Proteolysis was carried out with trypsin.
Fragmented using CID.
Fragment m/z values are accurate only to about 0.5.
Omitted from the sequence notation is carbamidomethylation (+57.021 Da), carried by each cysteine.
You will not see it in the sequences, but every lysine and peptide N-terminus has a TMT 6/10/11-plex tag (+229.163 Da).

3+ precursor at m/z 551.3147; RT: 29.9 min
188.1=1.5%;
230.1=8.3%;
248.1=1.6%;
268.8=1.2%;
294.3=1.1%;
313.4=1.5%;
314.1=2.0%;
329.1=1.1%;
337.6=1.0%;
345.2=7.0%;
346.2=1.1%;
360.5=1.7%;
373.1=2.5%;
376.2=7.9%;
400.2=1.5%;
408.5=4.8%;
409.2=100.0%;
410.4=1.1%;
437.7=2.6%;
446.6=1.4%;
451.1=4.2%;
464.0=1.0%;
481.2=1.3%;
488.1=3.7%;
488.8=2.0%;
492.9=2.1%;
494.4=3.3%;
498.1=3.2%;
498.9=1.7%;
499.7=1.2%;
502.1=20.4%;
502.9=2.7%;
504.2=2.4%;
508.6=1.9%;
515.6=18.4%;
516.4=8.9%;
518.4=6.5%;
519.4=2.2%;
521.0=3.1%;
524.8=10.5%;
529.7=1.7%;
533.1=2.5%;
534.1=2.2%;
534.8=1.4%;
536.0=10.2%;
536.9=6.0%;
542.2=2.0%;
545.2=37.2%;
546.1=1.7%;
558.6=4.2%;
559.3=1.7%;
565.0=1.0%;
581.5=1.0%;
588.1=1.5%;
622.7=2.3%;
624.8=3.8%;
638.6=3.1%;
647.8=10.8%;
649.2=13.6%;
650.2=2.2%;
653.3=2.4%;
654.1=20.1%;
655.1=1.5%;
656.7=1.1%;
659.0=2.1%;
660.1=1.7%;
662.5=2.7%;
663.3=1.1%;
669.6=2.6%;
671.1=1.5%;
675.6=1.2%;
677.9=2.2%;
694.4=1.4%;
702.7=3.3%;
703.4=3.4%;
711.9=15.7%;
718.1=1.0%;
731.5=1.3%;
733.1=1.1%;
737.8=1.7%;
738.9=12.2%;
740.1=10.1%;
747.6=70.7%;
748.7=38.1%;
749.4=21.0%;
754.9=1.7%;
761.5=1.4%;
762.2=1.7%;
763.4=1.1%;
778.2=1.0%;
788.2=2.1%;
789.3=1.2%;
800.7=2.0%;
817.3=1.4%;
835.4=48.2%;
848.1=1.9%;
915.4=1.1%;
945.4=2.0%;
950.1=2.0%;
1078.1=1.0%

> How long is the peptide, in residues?
Residue count: 8.

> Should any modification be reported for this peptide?
Nope.

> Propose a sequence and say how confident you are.
DKDGELCK - 0.99

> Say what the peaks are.
409.2 -> b3²⁺; 835.4 -> y5; 545.2 -> precursor-H2O³⁺; 502.1 -> b5²⁺; 654.1 -> y7²⁺; 649.2 -> y3; 536.0 -> y2; 376.2 -> y1; 345.2 -> b1; 437.7 -> b4²⁺; 650.2 -> y3 M+1

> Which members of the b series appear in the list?
b1, b3, b4 and b5.

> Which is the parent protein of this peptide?
Tripartite motif-containing protein 2 (Trim2, Q9ESN6), residues 352 to 359 (not unique: other genes encoding it, 1).

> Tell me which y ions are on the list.
y1, y2, y3, y5 and y7.